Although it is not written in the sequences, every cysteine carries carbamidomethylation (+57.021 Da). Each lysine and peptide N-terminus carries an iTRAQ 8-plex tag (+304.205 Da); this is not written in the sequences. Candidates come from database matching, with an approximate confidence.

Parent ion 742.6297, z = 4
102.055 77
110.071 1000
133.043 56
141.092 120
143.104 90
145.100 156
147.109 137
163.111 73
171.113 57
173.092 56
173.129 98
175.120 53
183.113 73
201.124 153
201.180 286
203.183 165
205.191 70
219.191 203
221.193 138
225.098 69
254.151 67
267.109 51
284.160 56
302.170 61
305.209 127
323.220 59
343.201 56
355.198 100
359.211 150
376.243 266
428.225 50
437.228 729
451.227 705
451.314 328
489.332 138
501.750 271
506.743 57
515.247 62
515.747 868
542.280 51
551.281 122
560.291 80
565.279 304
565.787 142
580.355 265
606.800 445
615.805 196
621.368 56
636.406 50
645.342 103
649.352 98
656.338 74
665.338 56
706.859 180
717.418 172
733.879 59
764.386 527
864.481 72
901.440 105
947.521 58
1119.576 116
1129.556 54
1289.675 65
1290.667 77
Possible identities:
1. ALCN[+0.9840]HEVTVTAIGIGDM[+15.9949]FHEK (0.99)
PTMs: deamidation on N4 and oxidation on M17
Formula: C115[13C]14H207N33[15N]2O40S2
Calculated monoisotopic mass: 2966.5091 Da
Error: -6.5 ppm
Share of listed intensity explained: 67%
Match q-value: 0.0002
Source protein: Collagen type VI alpha 2 chain (COL6A2, A0A8C2P5N3)
Location: 819-839
Protein's organism: Capra hircus
Order not shown by the fragments: T10-A11, I12-M17
Fragment ions: E immonium at 102.055, H immonium at 110.071, C(cam) immonium at 133.043, internal-IG at 171.113, internal-TA at 173.092, internal-VT-CO at 173.129, internal-VT-H2O at 183.113, internal-VT at 201.124, internal-HE at 267.109, internal-TVT-H2O at 284.160, internal-TVT at 302.170, whole tag at 305.209, y3^2+ at 359.211, b1 at 376.243, b5^2+ at 451.227, y1 at 451.314, b2 at 489.332, b6-H2O^2+ at 506.743, b6^2+ at 515.747, b7^2+ at 565.279, y2 at 580.355, b8-H2O^2+ at 606.800, b8^2+ at 615.805, a3 at 621.368, b3 at 649.352, b9-H2O^2+ at 656.338, b9^2+ at 665.338, b10-H2O^2+ at 706.859, y3 at 717.418, y10^2+ at 733.879, b4 at 764.386, y4 at 864.481, b5 at 901.440, y5-CH4SO at 947.521, b7 at 1129.556, y9-CH4SO at 1289.675, y9-CH4SO isotope at 1290.667

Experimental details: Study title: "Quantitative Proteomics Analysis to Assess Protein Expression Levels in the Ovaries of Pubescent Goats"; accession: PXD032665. Sample species: Capra hircus. Conditions of this sample: strain: Anhui white goat; material: ovary; itraq mix: prepubertal and pubertal ovaries. The proteins underwent trypsin digestion. MS used: Q Exactive HF.